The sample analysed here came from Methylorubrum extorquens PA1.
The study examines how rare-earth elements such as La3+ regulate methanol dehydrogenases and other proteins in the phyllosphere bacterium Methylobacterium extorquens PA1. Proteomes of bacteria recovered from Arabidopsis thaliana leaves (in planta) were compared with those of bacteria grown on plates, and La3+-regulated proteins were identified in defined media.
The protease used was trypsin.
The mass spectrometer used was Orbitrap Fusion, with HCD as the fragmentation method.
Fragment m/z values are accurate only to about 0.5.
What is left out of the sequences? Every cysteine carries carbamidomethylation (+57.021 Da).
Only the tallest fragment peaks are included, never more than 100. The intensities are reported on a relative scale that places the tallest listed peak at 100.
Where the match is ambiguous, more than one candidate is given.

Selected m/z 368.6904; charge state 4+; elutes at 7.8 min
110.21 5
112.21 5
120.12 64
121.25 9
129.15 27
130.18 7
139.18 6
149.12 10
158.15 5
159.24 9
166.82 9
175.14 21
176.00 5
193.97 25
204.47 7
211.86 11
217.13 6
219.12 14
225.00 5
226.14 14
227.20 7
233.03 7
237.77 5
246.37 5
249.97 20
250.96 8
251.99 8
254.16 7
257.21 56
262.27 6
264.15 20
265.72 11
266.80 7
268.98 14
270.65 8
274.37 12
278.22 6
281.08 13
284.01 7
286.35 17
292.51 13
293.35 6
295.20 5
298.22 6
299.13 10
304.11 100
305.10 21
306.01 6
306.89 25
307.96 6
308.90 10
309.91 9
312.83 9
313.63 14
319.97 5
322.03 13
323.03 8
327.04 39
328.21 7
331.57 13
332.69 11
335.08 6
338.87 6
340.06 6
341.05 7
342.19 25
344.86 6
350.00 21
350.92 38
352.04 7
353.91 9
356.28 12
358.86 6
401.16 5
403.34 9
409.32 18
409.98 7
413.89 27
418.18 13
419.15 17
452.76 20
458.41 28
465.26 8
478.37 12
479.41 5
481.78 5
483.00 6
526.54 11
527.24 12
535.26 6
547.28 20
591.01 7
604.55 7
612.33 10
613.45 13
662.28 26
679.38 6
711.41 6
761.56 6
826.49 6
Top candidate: VFNRHGVDKDER (confident)
Modifications: none
Elemental formula: C62H98N22O20
Theoretical neutral mass: 1470.7328 Da
Intensity explained: 24%
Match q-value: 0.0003
Protein: DNA-directed RNA polymerase subunit beta (rpoB, A9W8N8)
Fragment assignments:
imm. F 120.12
y1 175.14
a2 219.12
y2 304.11
b6++ 356.28
y3 419.15
y8++ 478.37
b9++ 527.24
y4 547.28
y10++ 613.45
y5 662.28
b6 711.41